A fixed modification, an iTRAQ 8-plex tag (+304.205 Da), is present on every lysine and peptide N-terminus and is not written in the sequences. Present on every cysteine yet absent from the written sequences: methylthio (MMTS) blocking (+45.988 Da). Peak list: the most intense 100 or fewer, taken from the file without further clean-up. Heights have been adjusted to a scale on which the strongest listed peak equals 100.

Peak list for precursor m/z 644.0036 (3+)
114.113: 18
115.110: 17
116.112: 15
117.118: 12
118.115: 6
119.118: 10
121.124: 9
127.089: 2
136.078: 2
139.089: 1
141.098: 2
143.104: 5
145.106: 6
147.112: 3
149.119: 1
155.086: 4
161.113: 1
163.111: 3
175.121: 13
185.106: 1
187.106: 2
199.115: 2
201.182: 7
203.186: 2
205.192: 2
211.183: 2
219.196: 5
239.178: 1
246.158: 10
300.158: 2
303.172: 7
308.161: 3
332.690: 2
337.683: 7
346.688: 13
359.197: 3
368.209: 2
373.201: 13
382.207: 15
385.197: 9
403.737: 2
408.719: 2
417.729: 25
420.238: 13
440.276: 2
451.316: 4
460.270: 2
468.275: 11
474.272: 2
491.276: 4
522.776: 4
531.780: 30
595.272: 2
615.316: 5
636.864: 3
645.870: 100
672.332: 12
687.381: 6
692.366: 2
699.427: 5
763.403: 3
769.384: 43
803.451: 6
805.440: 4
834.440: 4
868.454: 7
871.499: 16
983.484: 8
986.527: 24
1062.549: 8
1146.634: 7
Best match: YHSAAIDVPGPEVDR
ID confidence: confident, 99%
Alternative assignments: -
Chemical formula: C78[13C]7H132N23[15N]O27
Precursor mass error: -0.5 ppm
Explained intensity: 55%
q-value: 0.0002
From protein: 3-cyanoalanine hydratase (Lalb_Chr03g0028301, A0A6A4QR13)
Position in protein: 99-113
Matched peaks:
  175.12 y1+
  615.32 y5+
  308.16 y5++
  672.33 y6+
  769.38 y7+
  385.20 y7++
  868.45 y8+
  983.48 y9+
  468.28 b1+
  303.17 b2++
  692.37 b3+
  346.69 b3++
  763.40 b4+
  382.21 b4++
  834.44 b5+
  417.73 b5++
  474.27 b6++
  1062.55 b7+
  531.78 b7++
  337.68 b3-H2O++
  373.20 b4-H2O++
  408.72 b5-H2O++
  522.78 b7-H2O++
  440.28 a1+
  300.16 int AID
  595.27 int PGPEVD
  136.08 immonium Y
  114.11 reporter ion
  115.11 reporter ion
  116.11 reporter ion
  117.12 reporter ion
  118.12 reporter ion
  119.12 reporter ion

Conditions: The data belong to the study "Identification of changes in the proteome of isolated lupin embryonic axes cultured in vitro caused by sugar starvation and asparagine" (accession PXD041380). Species in the dataset: Lupinus albus and Lupinus mutabilis. Sample conditions: material: embryonic axes; time: 96 h in vitro culture; medium: Heller medium. The proteins underwent trypsin digestion. The mass spectrometer used for acquisition was Q Exactive.